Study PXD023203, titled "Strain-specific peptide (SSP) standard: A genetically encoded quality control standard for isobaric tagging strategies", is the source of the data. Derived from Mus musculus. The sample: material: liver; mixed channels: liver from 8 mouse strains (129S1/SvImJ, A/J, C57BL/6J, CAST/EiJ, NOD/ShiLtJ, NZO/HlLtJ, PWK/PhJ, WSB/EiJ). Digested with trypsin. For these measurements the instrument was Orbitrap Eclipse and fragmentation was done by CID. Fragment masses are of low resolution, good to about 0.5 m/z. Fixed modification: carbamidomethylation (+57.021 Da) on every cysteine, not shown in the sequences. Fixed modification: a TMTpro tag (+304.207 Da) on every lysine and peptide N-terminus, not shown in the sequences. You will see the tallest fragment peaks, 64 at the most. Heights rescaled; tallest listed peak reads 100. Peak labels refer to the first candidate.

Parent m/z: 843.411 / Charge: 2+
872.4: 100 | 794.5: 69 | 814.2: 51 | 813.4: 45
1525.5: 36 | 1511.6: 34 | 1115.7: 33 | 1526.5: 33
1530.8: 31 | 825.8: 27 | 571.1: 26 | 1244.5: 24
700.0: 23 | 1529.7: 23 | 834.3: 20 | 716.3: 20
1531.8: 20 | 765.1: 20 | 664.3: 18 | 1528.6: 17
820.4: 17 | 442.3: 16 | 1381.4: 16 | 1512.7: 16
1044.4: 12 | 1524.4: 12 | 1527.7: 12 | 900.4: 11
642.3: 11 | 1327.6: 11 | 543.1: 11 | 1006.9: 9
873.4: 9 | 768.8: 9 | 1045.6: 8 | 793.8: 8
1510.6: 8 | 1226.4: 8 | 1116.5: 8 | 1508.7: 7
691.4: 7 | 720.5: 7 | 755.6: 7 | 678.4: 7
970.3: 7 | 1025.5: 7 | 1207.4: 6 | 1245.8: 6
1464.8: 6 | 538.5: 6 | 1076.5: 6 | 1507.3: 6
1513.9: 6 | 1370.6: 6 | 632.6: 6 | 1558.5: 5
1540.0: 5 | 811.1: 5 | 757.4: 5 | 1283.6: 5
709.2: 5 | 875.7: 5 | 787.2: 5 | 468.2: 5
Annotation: {"872.4": "y8", "1044.4": "y10", "1115.7": "y11", "1244.5": "y12", "442.3": "b1", "571.1": "b2", "642.3": "b3", "814.2": "b5", "1076.5": "b7", "1327.6": "b10", "664.3": "b10^2", "700.0": "b11^2", "1511.6": "b12", "970.3": "y9-NH3", "1226.4": "y12-H2O", "543.1": "a2", "1370.6": "a11", "834.3": "p-H2O^2", "873.4": "y8+i", "1045.6": "y10+i", "1116.5": "y11+i", "1512.7": "b12+i"}
Assignment: HEAGDMMGGHAIR
Certainty: confident
Modified residues: only the fixed ones; Chemical formula: C63[13C]7H113N21[15N]2O21S2; Monoisotopic mass: 1684.8098 Da; Intensity explained: 44%; Source protein: Cathepsin B (Ctsb, P10605); Protein's organism: Mus musculus; Observed mass: 1684.807 Da; Order not fixed by the main ion series: G4-D5, G8-H10